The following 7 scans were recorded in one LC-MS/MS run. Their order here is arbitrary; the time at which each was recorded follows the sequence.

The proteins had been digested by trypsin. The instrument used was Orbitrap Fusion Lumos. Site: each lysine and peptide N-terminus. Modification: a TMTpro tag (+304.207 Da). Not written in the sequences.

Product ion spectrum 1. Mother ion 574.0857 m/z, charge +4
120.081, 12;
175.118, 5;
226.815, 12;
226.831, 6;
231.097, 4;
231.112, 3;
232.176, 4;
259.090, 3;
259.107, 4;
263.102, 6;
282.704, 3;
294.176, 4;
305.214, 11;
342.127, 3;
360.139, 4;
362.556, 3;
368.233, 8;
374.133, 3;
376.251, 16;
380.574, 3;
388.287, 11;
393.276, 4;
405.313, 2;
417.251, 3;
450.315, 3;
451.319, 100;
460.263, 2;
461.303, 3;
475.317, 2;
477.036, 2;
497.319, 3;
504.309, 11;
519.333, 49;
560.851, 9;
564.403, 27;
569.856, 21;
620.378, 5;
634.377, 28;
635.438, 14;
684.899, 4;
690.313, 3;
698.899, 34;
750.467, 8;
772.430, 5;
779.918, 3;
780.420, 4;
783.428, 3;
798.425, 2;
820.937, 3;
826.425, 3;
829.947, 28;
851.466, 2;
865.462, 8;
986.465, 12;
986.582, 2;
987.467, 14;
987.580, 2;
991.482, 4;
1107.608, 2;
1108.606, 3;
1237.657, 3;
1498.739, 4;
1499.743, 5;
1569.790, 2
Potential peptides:
1) AQTKTEEFDAIK (near certain)
Identified fragments:
120.081, 12 "Imm-F";
175.118, 5 "?";
226.815, 12 "?";
226.831, 6 "?";
231.097, 4 "int. TE";
231.112, 3 "?";
232.176, 4 "?";
259.090, 3 "int. EE";
259.107, 4 "?";
263.102, 6 "int. FD";
282.704, 3 "y2^2";
294.176, 4 "?";
305.214, 11 "whole tag";
342.127, 3 "int. TEE-H2O";
360.139, 4 "int. TEE";
362.556, 3 "?";
368.233, 8 "?";
374.133, 3 "?";
376.251, 16 "b1";
380.574, 3 "?";
388.287, 11 "?";
393.276, 4 "?";
405.313, 2 "?";
417.251, 3 "?";
450.315, 3 "?";
451.319, 100 "y1";
460.263, 2 "?";
461.303, 3 "?";
475.317, 2 "?";
477.036, 2 "?";
497.319, 3 "?";
504.309, 11 "b2";
519.333, 49 "b4^2";
560.851, 9 "b5-H2O^2";
564.403, 27 "y2";
569.856, 21 "b5^2";
620.378, 5 "?";
634.377, 28 "b6^2";
635.438, 14 "y3";
684.899, 4 "?";
690.313, 3 "?";
698.899, 34 "b7^2";
750.467, 8 "y4";
772.430, 5 "b8^2";
779.918, 3 "?";
780.420, 4 "?";
783.428, 3 "?";
798.425, 2 "?";
820.937, 3 "b9-H2O^2";
826.425, 3 "?";
829.947, 28 "b9^2";
851.466, 2 "?";
865.462, 8 "b10^2";
986.465, 12 "?";
986.582, 2 "?";
987.467, 14 "?";
987.580, 2 "?";
991.482, 4 "?";
1107.608, 2 "?";
1108.606, 3 "?";
1237.657, 3 "?";
1498.739, 4 "?";
1499.743, 5 "?";
1569.790, 2 "?"
Recorded at 60.3 min

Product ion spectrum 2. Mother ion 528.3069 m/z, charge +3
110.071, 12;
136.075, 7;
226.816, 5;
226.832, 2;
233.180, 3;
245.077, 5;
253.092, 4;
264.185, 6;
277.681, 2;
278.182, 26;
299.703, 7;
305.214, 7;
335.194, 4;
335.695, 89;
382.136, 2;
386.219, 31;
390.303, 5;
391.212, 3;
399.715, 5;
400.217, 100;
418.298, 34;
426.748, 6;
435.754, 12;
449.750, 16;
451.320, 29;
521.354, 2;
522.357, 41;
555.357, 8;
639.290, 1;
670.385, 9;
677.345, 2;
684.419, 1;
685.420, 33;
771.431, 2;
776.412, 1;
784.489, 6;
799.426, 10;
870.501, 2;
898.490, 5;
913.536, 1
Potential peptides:
1) LHDEVYAK (near certain)
Identified fragments:
110.071, 12 "Imm-H";
136.075, 7 "Imm-Y";
226.816, 5 "?";
226.832, 2 "?";
233.180, 3 "?";
245.077, 5 "int. DE";
253.092, 4 "int. HD";
264.185, 6 "?";
277.681, 2 "?";
278.182, 26 "b2^2";
299.703, 7 "?";
305.214, 7 "whole tag";
335.194, 4 "?";
335.695, 89 "b3^2";
382.136, 2 "int. HDE";
386.219, 31 "?";
390.303, 5 "a1";
391.212, 3 "b4-H2O^2";
399.715, 5 "?";
400.217, 100 "b4^2";
418.298, 34 "b1";
426.748, 6 "?";
435.754, 12 "?";
449.750, 16 "b5^2";
451.320, 29 "y1";
521.354, 2 "?";
522.357, 41 "y2";
555.357, 8 "b2";
639.290, 1 "?";
670.385, 9 "b3";
677.345, 2 "?";
684.419, 1 "?";
685.420, 33 "y3";
771.431, 2 "a4";
776.412, 1 "?";
784.489, 6 "y4";
799.426, 10 "b4";
870.501, 2 "a5";
898.490, 5 "b5";
913.536, 1 "y5"
Recorded at 48.5 min

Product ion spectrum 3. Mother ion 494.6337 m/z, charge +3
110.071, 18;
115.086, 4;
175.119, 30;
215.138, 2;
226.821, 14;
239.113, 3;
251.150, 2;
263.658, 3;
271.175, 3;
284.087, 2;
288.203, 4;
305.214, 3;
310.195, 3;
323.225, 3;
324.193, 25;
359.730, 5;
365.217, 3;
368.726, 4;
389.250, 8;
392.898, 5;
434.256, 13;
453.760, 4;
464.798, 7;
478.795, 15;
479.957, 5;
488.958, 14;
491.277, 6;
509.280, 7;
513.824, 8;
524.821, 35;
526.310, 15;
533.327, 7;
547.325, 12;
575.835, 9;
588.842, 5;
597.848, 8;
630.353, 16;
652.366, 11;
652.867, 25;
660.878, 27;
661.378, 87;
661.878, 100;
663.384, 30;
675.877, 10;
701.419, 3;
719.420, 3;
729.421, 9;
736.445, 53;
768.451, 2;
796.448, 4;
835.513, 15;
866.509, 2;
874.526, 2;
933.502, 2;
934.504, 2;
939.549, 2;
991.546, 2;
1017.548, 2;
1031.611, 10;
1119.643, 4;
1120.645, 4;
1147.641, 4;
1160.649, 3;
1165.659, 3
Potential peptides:
1) EGRVPLHTLR (near certain)
Identified fragments:
110.071, 18 "Imm-H";
115.086, 4 "?";
175.119, 30 "y1";
215.138, 2 "int. TL";
226.821, 14 "?";
239.113, 3 "int. HT";
251.150, 2 "int. LH";
263.658, 3 "y4^2";
271.175, 3 "y2-NH3";
284.087, 2 "?";
288.203, 4 "y2";
305.214, 3 "whole tag";
310.195, 3 "?";
323.225, 3 "?";
324.193, 25 "b3^2";
359.730, 5 "?";
365.217, 3 "b4-NH3^2";
368.726, 4 "y6^2";
389.250, 8 "y3";
392.898, 5 "?";
434.256, 13 "b1";
453.760, 4 "?";
464.798, 7 "?";
478.795, 15 "b6^2";
479.957, 5 "?";
488.958, 14 "precursor-NH3^3";
491.277, 6 "b2";
509.280, 7 "y4-NH3";
513.824, 8 "?";
524.821, 35 "y9^2";
526.310, 15 "y4";
533.327, 7 "?";
547.325, 12 "b7^2";
575.835, 9 "?";
588.842, 5 "b8-H2O^2";
597.848, 8 "b8^2";
630.353, 16 "b3-NH3";
652.366, 11 "?";
652.867, 25 "?";
660.878, 27 "?";
661.378, 87 "?";
661.878, 100 "?";
663.384, 30 "?";
675.877, 10 "?";
701.419, 3 "?";
719.420, 3 "y6-NH3";
729.421, 9 "b4-NH3";
736.445, 53 "y6";
768.451, 2 "?";
796.448, 4 "?";
835.513, 15 "y7";
866.509, 2 "?";
874.526, 2 "?";
933.502, 2 "?";
934.504, 2 "?";
939.549, 2 "b6-NH3";
991.546, 2 "?";
1017.548, 2 "?";
1031.611, 10 "y9-NH3";
1119.643, 4 "?";
1120.645, 4 "?";
1147.641, 4 "?";
1160.649, 3 "?";
1165.659, 3 "?"
Recorded at 39.7 min

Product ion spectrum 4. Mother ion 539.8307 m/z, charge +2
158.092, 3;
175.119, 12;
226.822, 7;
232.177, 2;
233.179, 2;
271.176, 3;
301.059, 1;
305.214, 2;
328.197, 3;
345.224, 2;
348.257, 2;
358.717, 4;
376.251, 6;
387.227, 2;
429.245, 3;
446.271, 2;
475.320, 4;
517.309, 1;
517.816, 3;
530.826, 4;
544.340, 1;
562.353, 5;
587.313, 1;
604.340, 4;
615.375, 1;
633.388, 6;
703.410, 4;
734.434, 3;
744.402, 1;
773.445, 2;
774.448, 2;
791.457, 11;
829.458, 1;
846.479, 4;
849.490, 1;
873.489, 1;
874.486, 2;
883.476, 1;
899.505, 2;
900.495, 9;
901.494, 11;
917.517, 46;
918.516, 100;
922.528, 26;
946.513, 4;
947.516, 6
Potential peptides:
1) AVSATGLR (near certain)
Identified fragments:
158.092, 3 "y1-NH3";
175.119, 12 "y1";
226.822, 7 "?";
232.177, 2 "?";
233.179, 2 "?";
271.176, 3 "y2-NH3";
301.059, 1 "?";
305.214, 2 "whole tag";
328.197, 3 "y3-NH3";
345.224, 2 "y3";
348.257, 2 "a1";
358.717, 4 "?";
376.251, 6 "b1";
387.227, 2 "?";
429.245, 3 "y4-NH3";
446.271, 2 "y4";
475.320, 4 "b2";
517.309, 1 "y5";
517.816, 3 "?";
530.826, 4 "precursor-H2O^2";
544.340, 1 "b3-H2O";
562.353, 5 "b3";
587.313, 1 "y6-NH3";
604.340, 4 "y6";
615.375, 1 "b4-H2O";
633.388, 6 "b4";
703.410, 4 "y7";
734.434, 3 "b5";
744.402, 1 "?";
773.445, 2 "b6-H2O";
774.448, 2 "?";
791.457, 11 "b6";
829.458, 1 "?";
846.479, 4 "?";
849.490, 1 "?";
873.489, 1 "?";
874.486, 2 "?";
883.476, 1 "?";
899.505, 2 "?";
900.495, 9 "?";
901.494, 11 "?";
917.517, 46 "?";
918.516, 100 "?";
922.528, 26 "?";
946.513, 4 "?";
947.516, 6 "?"
Recorded at 42.6 min

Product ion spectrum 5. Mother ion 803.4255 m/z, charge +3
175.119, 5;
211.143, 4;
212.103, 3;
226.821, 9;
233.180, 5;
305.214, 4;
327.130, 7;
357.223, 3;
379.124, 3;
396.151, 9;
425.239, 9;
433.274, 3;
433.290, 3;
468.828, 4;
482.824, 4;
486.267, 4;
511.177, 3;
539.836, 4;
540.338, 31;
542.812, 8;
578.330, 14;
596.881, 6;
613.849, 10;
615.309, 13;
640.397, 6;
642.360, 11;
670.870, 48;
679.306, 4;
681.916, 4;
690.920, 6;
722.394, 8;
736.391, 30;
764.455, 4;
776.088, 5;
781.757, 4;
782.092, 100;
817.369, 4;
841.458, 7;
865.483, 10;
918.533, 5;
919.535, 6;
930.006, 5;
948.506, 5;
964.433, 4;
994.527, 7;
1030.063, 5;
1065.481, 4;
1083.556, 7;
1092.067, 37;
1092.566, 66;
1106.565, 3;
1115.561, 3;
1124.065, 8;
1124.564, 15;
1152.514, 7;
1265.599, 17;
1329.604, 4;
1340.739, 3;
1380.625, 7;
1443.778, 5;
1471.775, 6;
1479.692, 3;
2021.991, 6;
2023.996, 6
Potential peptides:
1) QKVDLSTFSDEEVM(+15.99)R (near certain)
Identified fragments:
175.119, 5 "y1";
211.143, 4 "?";
212.103, 3 "?";
226.821, 9 "?";
233.180, 5 "?";
305.214, 4 "whole tag";
327.130, 7 "?";
357.223, 3 "y3-CH4SO";
379.124, 3 "?";
396.151, 9 "?";
425.239, 9 "?";
433.274, 3 "b1";
433.290, 3 "b2^2";
468.828, 4 "?";
482.824, 4 "b3^2";
486.267, 4 "y4-CH4SO";
511.177, 3 "?";
539.836, 4 "?";
540.338, 31 "b4^2";
542.812, 8 "?";
578.330, 14 "?";
596.881, 6 "b5^2";
613.849, 10 "?";
615.309, 13 "y5-CH4SO";
640.397, 6 "b6^2";
642.360, 11 "?";
670.870, 48 "?";
679.306, 4 "y5";
681.916, 4 "b7-H2O^2";
690.920, 6 "b7^2";
722.394, 8 "?";
736.391, 30 "?";
764.455, 4 "b8^2";
776.088, 5 "?";
781.757, 4 "?";
782.092, 100 "precursor-CH4SO^3";
817.369, 4 "y7-CH4SO";
841.458, 7 "?";
865.483, 10 "b10^2";
918.533, 5 "?";
919.535, 6 "?";
930.006, 5 "b11^2";
948.506, 5 "?";
964.433, 4 "y8-CH4SO";
994.527, 7 "b12^2";
1030.063, 5 "?";
1065.481, 4 "y9-CH4SO";
1083.556, 7 "?";
1092.067, 37 "?";
1092.566, 66 "?";
1106.565, 3 "?";
1115.561, 3 "?";
1124.065, 8 "?";
1124.564, 15 "?";
1152.514, 7 "y10-CH4SO";
1265.599, 17 "y11-CH4SO";
1329.604, 4 "y11";
1340.739, 3 "?";
1380.625, 7 "y12-CH4SO";
1443.778, 5 "?";
1471.775, 6 "?";
1479.692, 3 "y13-CH4SO";
2021.991, 6 "?";
2023.996, 6 "?"
Recorded at 61.6 min

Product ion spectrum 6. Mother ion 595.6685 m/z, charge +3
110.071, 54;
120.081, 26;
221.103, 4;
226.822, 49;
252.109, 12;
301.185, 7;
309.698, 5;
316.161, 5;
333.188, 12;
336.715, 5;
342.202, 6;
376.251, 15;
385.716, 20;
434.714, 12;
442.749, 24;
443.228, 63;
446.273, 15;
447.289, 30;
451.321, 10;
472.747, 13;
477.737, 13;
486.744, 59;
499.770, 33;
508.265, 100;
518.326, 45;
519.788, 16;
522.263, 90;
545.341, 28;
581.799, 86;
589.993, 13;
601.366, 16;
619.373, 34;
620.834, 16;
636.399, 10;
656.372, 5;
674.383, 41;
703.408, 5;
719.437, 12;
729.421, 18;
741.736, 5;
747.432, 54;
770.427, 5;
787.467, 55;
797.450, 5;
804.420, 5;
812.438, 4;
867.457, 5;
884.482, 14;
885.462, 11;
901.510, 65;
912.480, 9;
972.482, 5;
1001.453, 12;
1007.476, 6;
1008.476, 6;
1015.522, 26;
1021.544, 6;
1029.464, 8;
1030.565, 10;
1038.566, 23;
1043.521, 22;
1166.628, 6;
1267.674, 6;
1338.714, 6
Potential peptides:
1) AAATQHNLEVLASR (near certain)
Identified fragments:
110.071, 54 "Imm-H";
120.081, 26 "?";
221.103, 4 "?";
226.822, 49 "?";
252.109, 12 "int. HN";
301.185, 7 "?";
309.698, 5 "?";
316.161, 5 "y3-NH3";
333.188, 12 "y3";
336.715, 5 "?";
342.202, 6 "int. LEV";
376.251, 15 "b1";
385.716, 20 "?";
434.714, 12 "?";
442.749, 24 "b6^2";
443.228, 63 "?";
446.273, 15 "y4";
447.289, 30 "b2";
451.321, 10 "?";
472.747, 13 "?";
477.737, 13 "?";
486.744, 59 "?";
499.770, 33 "b7^2";
508.265, 100 "?";
518.326, 45 "b3";
519.788, 16 "y9^2";
522.263, 90 "?";
545.341, 28 "y5";
581.799, 86 "?";
589.993, 13 "precursor-NH3^3";
601.366, 16 "b4-H2O";
619.373, 34 "b4";
620.834, 16 "b9^2";
636.399, 10 "?";
656.372, 5 "y6-H2O";
674.383, 41 "y6";
703.408, 5 "?";
719.437, 12 "a5";
729.421, 18 "b5-H2O";
741.736, 5 "?";
747.432, 54 "b5";
770.427, 5 "?";
787.467, 55 "y7";
797.450, 5 "?";
804.420, 5 "?";
812.438, 4 "?";
867.457, 5 "b6-NH3";
884.482, 14 "?";
885.462, 11 "?";
901.510, 65 "y8";
912.480, 9 "?";
972.482, 5 "?";
1001.453, 12 "?";
1007.476, 6 "?";
1008.476, 6 "?";
1015.522, 26 "?";
1021.544, 6 "y9-NH3";
1029.464, 8 "?";
1030.565, 10 "?";
1038.566, 23 "y9";
1043.521, 22 "?";
1166.628, 6 "y10";
1267.674, 6 "y11";
1338.714, 6 "y12"
Recorded at 53.1 min

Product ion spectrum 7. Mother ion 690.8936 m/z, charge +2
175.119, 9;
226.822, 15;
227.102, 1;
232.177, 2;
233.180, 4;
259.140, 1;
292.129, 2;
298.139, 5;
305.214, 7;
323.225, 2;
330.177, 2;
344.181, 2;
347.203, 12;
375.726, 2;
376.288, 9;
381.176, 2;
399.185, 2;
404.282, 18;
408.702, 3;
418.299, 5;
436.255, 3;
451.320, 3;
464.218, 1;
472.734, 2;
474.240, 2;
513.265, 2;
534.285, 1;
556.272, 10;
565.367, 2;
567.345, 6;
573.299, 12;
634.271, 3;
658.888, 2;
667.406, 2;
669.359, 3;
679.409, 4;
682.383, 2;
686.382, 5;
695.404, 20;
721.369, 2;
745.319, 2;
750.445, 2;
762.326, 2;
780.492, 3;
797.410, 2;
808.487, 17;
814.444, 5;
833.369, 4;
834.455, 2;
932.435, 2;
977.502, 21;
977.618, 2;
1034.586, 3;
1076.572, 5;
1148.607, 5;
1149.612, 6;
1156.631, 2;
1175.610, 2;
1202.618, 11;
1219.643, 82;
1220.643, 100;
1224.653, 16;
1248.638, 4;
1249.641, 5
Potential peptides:
1) VYQLPEATR (near certain)
Identified fragments:
175.119, 9 "y1";
226.822, 15 "?";
227.102, 1 "?";
232.177, 2 "?";
233.180, 4 "?";
259.140, 1 "y2-NH3";
292.129, 2 "?";
298.139, 5 "int. PEA";
305.214, 7 "whole tag";
323.225, 2 "?";
330.177, 2 "y3-NH3";
344.181, 2 "?";
347.203, 12 "y3";
375.726, 2 "?";
376.288, 9 "a1";
381.176, 2 "?";
399.185, 2 "int. PEAT";
404.282, 18 "b1";
408.702, 3 "?";
418.299, 5 "?";
436.255, 3 "?";
451.320, 3 "?";
464.218, 1 "?";
472.734, 2 "?";
474.240, 2 "?";
513.265, 2 "?";
534.285, 1 "?";
556.272, 10 "y5-NH3";
565.367, 2 "?";
567.345, 6 "b2";
573.299, 12 "y5";
634.271, 3 "?";
658.888, 2 "?";
667.406, 2 "a3";
669.359, 3 "y6-NH3";
679.409, 4 "?";
682.383, 2 "precursor-NH3^2";
686.382, 5 "y6";
695.404, 20 "b3";
721.369, 2 "?";
745.319, 2 "?";
750.445, 2 "?";
762.326, 2 "?";
780.492, 3 "a4";
797.410, 2 "y7-NH3";
808.487, 17 "b4";
814.444, 5 "y7";
833.369, 4 "?";
834.455, 2 "?";
932.435, 2 "?";
977.502, 21 "y8";
977.618, 2 "?";
1034.586, 3 "b6";
1076.572, 5 "?";
1148.607, 5 "?";
1149.612, 6 "?";
1156.631, 2 "?";
1175.610, 2 "?";
1202.618, 11 "?";
1219.643, 82 "?";
1220.643, 100 "?";
1224.653, 16 "?";
1248.638, 4 "?";
1249.641, 5 "?"
Recorded at 57.0 min